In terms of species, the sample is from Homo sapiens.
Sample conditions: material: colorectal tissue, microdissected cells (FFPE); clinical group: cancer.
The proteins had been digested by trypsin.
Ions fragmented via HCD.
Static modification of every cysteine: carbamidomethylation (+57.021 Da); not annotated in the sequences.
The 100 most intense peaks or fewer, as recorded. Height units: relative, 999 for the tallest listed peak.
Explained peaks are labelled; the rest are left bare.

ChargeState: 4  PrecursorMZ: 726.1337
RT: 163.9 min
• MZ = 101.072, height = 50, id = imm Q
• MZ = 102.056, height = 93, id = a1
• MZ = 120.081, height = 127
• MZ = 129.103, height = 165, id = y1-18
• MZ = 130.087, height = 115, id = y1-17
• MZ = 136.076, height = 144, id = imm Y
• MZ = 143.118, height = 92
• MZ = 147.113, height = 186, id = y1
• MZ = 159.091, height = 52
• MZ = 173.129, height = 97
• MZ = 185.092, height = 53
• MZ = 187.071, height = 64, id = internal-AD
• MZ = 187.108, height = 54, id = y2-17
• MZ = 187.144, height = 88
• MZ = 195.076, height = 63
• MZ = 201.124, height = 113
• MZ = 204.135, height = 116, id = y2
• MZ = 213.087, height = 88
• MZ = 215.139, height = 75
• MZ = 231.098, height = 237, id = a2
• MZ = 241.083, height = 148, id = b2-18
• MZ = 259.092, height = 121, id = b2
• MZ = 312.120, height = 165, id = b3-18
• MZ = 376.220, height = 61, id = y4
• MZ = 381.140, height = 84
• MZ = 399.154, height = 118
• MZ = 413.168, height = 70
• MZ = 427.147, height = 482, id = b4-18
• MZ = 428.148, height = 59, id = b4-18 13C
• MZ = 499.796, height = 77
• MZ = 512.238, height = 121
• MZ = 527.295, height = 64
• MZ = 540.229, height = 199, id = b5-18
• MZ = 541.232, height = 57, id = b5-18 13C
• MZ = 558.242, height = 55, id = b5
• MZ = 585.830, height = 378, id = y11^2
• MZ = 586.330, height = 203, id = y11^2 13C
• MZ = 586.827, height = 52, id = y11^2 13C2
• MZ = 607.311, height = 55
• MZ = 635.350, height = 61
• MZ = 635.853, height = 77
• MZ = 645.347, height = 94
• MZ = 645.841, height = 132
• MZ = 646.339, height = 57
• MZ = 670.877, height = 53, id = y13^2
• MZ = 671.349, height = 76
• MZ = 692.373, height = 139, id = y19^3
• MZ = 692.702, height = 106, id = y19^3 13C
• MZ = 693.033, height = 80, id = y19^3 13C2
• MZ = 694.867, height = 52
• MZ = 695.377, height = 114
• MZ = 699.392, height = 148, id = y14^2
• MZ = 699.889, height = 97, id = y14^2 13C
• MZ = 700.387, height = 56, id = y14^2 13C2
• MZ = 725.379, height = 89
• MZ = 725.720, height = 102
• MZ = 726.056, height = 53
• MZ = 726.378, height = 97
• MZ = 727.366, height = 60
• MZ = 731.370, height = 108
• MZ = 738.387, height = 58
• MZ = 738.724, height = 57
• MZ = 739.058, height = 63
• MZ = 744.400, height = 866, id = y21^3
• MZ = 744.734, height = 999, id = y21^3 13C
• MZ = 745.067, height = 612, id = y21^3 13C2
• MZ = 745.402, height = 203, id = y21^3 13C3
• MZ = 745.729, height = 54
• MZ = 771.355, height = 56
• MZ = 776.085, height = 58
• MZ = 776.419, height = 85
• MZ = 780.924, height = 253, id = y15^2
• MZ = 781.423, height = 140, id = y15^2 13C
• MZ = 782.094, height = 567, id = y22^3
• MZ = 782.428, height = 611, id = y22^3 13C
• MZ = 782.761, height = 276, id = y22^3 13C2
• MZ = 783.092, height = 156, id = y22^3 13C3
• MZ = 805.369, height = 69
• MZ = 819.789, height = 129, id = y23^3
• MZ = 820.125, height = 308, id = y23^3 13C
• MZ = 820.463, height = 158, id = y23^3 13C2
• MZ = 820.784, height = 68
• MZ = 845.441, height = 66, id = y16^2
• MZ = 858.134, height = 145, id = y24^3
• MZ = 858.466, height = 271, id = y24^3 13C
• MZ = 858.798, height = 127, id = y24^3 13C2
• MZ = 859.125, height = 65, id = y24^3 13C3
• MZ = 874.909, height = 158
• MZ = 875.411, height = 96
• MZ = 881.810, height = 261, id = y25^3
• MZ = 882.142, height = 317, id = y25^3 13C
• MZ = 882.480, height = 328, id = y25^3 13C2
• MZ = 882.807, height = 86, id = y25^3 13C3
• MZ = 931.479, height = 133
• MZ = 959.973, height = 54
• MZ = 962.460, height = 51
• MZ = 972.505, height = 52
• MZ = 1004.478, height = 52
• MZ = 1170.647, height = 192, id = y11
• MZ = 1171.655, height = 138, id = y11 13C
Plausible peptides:
1. EEADLLGVRQTEYGAVPGERLLEATGK, probability 0.99
Modified residues: none | Formula: C125H205N35O44 | Backbone bonds with an ion: 14 of 26 | Observed mass: 2900.506 Da | Order not fixed by the main ion series: G7-V8, R9-T11, A15-V16, P17-E23, A24-T25